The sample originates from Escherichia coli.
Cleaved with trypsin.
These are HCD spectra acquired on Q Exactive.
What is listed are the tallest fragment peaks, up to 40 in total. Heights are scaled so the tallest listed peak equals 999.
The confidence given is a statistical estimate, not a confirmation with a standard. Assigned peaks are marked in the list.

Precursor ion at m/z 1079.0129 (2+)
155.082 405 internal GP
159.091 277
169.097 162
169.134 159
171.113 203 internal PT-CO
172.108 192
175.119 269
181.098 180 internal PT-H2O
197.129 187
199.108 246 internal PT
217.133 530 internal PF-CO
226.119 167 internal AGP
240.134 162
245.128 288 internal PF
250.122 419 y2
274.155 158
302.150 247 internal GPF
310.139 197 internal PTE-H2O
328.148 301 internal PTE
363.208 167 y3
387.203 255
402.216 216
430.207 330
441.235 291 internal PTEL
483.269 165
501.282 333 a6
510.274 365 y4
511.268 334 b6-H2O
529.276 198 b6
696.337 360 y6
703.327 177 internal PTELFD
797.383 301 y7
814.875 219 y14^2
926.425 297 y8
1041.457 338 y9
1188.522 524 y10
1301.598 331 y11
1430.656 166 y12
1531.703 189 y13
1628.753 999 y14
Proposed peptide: VGAGPFPTELFDETGEFLCK
Probability correct: 99%
Also possible: n/a
Organism: Escherichia coli | Measured neutral mass: 2156.011 Da | Order not shown by the fragments: V1-F6, G15-E16, C19-K20